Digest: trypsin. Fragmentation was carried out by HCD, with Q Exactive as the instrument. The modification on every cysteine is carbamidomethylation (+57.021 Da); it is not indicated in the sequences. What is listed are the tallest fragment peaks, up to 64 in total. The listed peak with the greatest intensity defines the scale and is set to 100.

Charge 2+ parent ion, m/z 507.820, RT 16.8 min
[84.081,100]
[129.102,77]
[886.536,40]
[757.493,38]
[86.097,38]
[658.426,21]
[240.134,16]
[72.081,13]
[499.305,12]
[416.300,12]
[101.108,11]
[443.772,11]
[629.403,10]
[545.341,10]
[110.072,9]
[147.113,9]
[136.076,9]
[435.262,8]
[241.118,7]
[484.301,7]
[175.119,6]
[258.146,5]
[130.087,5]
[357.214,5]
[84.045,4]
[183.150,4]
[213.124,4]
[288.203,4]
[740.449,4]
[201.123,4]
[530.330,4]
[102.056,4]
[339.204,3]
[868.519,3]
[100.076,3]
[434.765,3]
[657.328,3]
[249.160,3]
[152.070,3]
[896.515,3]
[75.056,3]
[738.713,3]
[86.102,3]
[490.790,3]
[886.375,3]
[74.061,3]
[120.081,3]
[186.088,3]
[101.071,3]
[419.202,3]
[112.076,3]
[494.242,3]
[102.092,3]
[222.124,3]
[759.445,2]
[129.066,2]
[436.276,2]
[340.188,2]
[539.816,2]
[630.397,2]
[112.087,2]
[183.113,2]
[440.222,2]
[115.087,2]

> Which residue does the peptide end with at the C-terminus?
K (lysine).

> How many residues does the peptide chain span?
Length: 8 residues.

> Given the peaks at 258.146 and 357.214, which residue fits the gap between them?
The peaks are 99.068 apart, matching valine (V) with residue mass 99.068.

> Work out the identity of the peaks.
147.113 = y(1)+, 416.300 = y(3)+, 545.341 = y(4)+, 658.426 = y(5)+, 757.493 = y(6)+, 886.536 = y(7)+, 443.772 = y(7)++, 258.146 = b(2)+, 357.214 = b(3)+, 868.519 = b(7)+, 434.765 = b(7)++, 129.102 = y(1)-H2O+, 130.087 = y(1)-NH3+, 435.262 = y(7)-NH3++, 240.134 = b(2)-H2O+, 241.118 = b(2)-NH3+, 339.204 = b(3)-H2O+, 340.188 = b(3)-NH3+, 101.108 = a(1)+, 499.305 = p-NH3++, 72.081 = immonium V, 84.045 = immonium E-H2O, 84.081 = immonium K-NH3, 86.097 = immonium L/I, 102.056 = immonium E, 112.087 = immonium R-NH3

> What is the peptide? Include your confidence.
KEVLELRK, 0.99

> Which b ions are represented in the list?
b2, b3 and b7.

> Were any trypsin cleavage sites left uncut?
2 left uncut: after K1 and R7.

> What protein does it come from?
Small ribosomal subunit protein uS2 (rpsB, B0MDL9, Anaerostipes caccae), residues 127 to 134.

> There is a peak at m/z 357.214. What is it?
Ion: b(3)+. m/z: 357.214. Corresponds to the first 3 residues (KEV), charge 1+.